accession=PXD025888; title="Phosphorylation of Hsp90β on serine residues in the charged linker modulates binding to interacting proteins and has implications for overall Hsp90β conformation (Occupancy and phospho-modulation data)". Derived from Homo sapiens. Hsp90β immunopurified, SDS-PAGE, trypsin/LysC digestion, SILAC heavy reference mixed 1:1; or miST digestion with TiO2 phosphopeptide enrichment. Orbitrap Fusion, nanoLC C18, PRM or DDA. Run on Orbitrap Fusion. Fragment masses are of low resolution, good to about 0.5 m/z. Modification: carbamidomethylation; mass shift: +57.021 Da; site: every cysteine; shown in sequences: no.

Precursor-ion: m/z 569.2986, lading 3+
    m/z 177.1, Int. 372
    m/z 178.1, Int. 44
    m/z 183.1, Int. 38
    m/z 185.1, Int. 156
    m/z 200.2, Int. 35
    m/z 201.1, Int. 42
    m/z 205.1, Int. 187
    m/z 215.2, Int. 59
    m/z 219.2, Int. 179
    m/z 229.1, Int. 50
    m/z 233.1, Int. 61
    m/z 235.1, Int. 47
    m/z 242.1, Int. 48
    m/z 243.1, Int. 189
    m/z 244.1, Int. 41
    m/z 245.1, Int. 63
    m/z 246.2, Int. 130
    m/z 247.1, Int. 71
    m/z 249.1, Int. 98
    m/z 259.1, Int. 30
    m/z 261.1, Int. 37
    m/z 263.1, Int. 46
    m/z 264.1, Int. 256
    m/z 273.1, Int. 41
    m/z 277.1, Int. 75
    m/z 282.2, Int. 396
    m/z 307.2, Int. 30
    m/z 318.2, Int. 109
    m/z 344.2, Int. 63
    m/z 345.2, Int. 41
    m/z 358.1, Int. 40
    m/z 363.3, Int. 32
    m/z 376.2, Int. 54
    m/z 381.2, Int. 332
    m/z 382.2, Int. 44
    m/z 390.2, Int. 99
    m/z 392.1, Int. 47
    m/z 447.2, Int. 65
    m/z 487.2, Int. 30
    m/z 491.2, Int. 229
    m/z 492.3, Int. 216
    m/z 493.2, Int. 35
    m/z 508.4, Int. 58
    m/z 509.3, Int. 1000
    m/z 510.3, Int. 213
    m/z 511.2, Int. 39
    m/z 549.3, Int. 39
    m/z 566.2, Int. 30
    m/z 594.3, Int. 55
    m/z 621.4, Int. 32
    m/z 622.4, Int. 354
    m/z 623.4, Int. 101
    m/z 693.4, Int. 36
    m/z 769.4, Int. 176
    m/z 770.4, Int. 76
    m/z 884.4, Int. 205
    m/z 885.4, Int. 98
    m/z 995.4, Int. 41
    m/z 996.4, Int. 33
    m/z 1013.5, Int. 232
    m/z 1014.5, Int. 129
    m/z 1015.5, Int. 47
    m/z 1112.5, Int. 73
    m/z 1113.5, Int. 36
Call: GFLEFVEDFIQVPR[Label:13C(6)15N(4)] (firm, 99%)
Precursor error: -0.6 ppm
Matched intensity: 68%
Assignments:
    m/z 177.1, Int. 372 a2
    m/z 178.1, Int. 44 none
    m/z 183.1, Int. 38 none
    m/z 185.1, Int. 156 y1
    m/z 200.2, Int. 35 none
    m/z 201.1, Int. 42 none
    m/z 205.1, Int. 187 b2
    m/z 215.2, Int. 59 none
    m/z 219.2, Int. 179 none
    m/z 229.1, Int. 50 none
    m/z 233.1, Int. 61 none
    m/z 235.1, Int. 47 none
    m/z 242.1, Int. 48 none
    m/z 243.1, Int. 189 none
    m/z 244.1, Int. 41 none
    m/z 245.1, Int. 63 none
    m/z 246.2, Int. 130 none
    m/z 247.1, Int. 71 none
    m/z 249.1, Int. 98 none
    m/z 259.1, Int. 30 none
    m/z 261.1, Int. 37 none
    m/z 263.1, Int. 46 none
    m/z 264.1, Int. 256 y2-18
    m/z 273.1, Int. 41 none
    m/z 277.1, Int. 75 none
    m/z 282.2, Int. 396 y2
    m/z 307.2, Int. 30 none
    m/z 318.2, Int. 109 b3
    m/z 344.2, Int. 63 none
    m/z 345.2, Int. 41 none
    m/z 358.1, Int. 40 none
    m/z 363.3, Int. 32 y3-18
    m/z 376.2, Int. 54 none
    m/z 381.2, Int. 332 y3
    m/z 382.2, Int. 44 y3 iso1
    m/z 390.2, Int. 99 none
    m/z 392.1, Int. 47 none
    m/z 447.2, Int. 65 b4
    m/z 487.2, Int. 30 none
    m/z 491.2, Int. 229 y4-18
    m/z 492.3, Int. 216 none
    m/z 493.2, Int. 35 none
    m/z 508.4, Int. 58 none
    m/z 509.3, Int. 1000 y4
    m/z 510.3, Int. 213 y4 iso1
    m/z 511.2, Int. 39 none
    m/z 549.3, Int. 39 none
    m/z 566.2, Int. 30 a5
    m/z 594.3, Int. 55 b5
    m/z 621.4, Int. 32 none
    m/z 622.4, Int. 354 y5
    m/z 623.4, Int. 101 y5 iso1
    m/z 693.4, Int. 36 b6
    m/z 769.4, Int. 176 y6
    m/z 770.4, Int. 76 y6 iso1
    m/z 884.4, Int. 205 y7
    m/z 885.4, Int. 98 y7 iso1
    m/z 995.4, Int. 41 none
    m/z 996.4, Int. 33 none
    m/z 1013.5, Int. 232 y8
    m/z 1014.5, Int. 129 y8 iso1
    m/z 1015.5, Int. 47 none
    m/z 1112.5, Int. 73 y9
    m/z 1113.5, Int. 36 y9 iso1